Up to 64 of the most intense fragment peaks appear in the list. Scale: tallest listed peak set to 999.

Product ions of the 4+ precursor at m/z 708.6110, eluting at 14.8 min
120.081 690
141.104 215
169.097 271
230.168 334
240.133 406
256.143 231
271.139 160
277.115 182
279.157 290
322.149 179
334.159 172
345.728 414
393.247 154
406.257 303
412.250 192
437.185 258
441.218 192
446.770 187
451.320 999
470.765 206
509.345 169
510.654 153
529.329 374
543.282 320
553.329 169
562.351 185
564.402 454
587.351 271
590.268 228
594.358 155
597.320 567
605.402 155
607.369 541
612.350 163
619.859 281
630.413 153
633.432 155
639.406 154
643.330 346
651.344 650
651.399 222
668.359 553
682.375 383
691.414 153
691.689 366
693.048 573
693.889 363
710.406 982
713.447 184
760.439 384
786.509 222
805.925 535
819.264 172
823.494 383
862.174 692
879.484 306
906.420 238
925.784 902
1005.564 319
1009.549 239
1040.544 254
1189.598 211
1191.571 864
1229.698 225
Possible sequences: {"(tmtpro)-EYIIEGFENMPAAFM(ox)GM(ox)LK(tmtpro)": 0.70, "(tmtpro)-EYIIEGFENM(ox)PAAFM(ox)GMLK(tmtpro)": 0.10, "(tmtpro)-EYIIEGFENM(ox)PAAFMGM(ox)LK(tmtpro)": 0.05}
Same sequence; the site is what is uncertain.
Taxon: Homo sapiens
Assigned peaks (first sequence): 120.08 = Imm-F, 240.13 = PAA internal, 406.26 = a_1+, 437.19 = AAFM(ox) internal, 451.32 = y_1+, 564.40 = y_2+, 597.32 = b_2+, 651.34 = y_9++, 710.41 = b_3+, 823.49 = b_4+, 1009.55 = b_6+

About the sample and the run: Sample origin: Homo sapiens. Conditions of this sample: run type: fraction series; material: spinal cord tissue; extract: high-pH reversed-phase peptide fraction; fraction: 24. The peptides result from digestion with trypsin. Instrument: Orbitrap Astral; fragmentation: HCD.